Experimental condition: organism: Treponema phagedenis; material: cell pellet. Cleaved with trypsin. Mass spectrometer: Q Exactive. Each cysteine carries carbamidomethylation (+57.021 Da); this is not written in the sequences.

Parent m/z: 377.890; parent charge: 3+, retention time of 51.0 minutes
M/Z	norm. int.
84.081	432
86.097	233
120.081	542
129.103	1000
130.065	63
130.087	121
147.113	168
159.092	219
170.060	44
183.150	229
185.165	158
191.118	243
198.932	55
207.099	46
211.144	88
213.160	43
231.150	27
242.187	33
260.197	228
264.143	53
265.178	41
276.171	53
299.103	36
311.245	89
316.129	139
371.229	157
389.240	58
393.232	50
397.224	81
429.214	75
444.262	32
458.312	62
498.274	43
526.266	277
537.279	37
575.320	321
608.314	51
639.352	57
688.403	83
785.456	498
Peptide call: AFKPIWELK
Certainty: confident
Could also be: none in contention
Monoisotopic mass: 1130.6488 Da
Intensity explained: 86%
Bond coverage: 6 of 8
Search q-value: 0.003
From protein: Glutamate dehydrogenase (gluD, A0A0B7GUB4)
Termini: one end was not made by the enzyme
Annotated peaks: 129.103 is y1-H2O, 120.081 is F immonium, 785.456 is y6, 84.081 is K-NH3 immonium, 575.320 is y4, 526.266 is internal-PIWE, 191.118 is a2, 86.097 is L/I immonium, 183.150 is internal-PI-CO, 260.197 is y2, 159.092 is W immonium, 147.113 is y1, 371.229 is y3-H2O, 316.129 is internal-WE, 130.087 is y1-NH3, 211.144 is internal-PI, 688.403 is y5, 397.224 is internal-PIW, 429.214 is internal-IWE, 389.240 is y3, 639.352 is internal-PIWEL, 276.171 is internal-FK, 393.232 is y6^2, 242.187 is y2-H2O, 444.262 is b4